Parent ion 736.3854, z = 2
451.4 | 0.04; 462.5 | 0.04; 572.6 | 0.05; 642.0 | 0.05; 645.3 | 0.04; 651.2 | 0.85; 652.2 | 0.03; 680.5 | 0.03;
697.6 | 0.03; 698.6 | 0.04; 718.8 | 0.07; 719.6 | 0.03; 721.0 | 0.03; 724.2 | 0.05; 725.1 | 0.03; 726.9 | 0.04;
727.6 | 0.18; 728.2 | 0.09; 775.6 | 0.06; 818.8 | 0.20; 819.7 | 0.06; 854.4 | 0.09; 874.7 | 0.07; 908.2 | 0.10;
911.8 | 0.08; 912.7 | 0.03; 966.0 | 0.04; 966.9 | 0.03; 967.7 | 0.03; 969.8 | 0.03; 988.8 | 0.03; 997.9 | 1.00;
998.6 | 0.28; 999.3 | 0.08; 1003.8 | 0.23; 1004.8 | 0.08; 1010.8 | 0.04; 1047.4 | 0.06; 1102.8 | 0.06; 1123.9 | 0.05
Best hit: GNPTVEVDVVLSDK
Confidence: confident, 99%
Not ruled out: none found
Precursor mass error: -0.2 ppm; Cleavages seen: 8 of 13; Neutral mass: 1470.756 Da; Residues whose order the peaks leave open: G1-N2, P3-T4, D8-V9, S12-K14
Fragment ions:
451.4  b5-H2O
462.5  y4
651.2  y12^2+
680.5  b7-NH3
697.6  b7
727.6  p-H2O^2+
775.6  y7
874.7  y8
911.8  b9
912.7  b9 iso1
1003.8  y9
1004.8  y9 iso1
1010.8  b10
1102.8  y10
1123.9  b11

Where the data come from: Organism: Selaginella moellendorffii. Sample conditions: run type: fraction series; material: green tissue; extract: native protein extract, size exclusion chromatography; fraction: SEC fraction 23. Protein cleavage by trypsin. Data acquired on Orbitrap Fusion Lumos. Expect fragment mass errors of up to 0.5 m/z.